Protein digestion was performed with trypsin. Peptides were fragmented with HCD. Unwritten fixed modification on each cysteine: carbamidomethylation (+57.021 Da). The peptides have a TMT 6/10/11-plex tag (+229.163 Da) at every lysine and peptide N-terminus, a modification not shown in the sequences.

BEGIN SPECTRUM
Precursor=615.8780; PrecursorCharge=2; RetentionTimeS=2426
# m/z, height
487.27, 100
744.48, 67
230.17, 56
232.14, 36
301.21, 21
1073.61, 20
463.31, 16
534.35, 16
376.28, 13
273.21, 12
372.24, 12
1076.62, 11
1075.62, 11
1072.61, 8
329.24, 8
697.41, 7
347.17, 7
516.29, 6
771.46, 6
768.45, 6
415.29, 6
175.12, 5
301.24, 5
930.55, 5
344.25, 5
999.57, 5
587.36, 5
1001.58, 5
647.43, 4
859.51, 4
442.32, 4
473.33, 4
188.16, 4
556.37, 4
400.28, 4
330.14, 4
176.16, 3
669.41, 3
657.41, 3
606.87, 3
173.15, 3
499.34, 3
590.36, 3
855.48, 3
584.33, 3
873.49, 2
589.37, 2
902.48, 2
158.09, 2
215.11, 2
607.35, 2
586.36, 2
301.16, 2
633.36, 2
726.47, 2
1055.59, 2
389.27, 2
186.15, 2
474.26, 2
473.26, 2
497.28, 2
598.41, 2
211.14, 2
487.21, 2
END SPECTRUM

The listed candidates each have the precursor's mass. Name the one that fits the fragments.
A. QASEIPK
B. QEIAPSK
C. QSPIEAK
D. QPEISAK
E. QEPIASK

Answer: E
Tally of matched b and y ions: 4 for A, 6 for B, 2 for C, 6 for D and 10 for E.

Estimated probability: 0.98
Matched peaks: 211.14 int PI, 230.17 whole tag, 376.28 y1, 463.31 y2, 487.27 b2, 534.35 y3, 584.33 b3, 606.87 p-18(2+), 647.43 y4, 669.41 a4, 697.41 b4, 726.47 y5-18, 744.48 y5, 768.45 b5, 855.48 b6